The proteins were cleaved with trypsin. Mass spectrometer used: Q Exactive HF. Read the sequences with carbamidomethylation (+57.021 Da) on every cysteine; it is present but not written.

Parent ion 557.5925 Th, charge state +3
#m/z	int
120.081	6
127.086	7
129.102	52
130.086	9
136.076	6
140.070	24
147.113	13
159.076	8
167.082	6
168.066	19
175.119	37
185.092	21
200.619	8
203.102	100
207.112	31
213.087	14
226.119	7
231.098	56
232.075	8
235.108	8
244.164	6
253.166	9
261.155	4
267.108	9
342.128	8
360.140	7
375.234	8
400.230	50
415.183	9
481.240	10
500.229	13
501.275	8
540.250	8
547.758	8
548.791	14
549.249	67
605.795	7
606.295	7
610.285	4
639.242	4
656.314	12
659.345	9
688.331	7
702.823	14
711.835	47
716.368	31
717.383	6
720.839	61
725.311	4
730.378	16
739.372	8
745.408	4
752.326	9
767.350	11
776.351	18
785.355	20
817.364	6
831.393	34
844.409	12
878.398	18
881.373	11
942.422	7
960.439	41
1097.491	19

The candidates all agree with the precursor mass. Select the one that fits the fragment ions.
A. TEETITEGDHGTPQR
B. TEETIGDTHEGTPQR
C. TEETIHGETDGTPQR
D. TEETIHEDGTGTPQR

It is D, TEETIHEDGTGTPQR. The matched b and y ions number 12 for A, 12 for B, 13 for C and 16 for D.

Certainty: 0.99
Ions assigned: 159.076: int GT; 175.119: y1; 200.619: y3^2; 203.102: a2; 213.087: b2-18; 226.119: int PQ; 231.098: b2; 267.108: int HE; 342.128: b3-18; 360.140: b3; 400.230: y3; 481.240: int ETIH; 501.275: y4; 540.250: y10-18^2; 549.249: y10^2; 605.795: y11^2; 606.295: y11^2 M+1; 656.314: y12^2; 659.345: y6; 711.835: y13-18^2; 716.368: y7; 720.839: y13^2; 776.351: y14-18^2; 785.355: y14^2; 831.393: y8; 942.422: y9-18; 960.439: y9; 1097.491: y10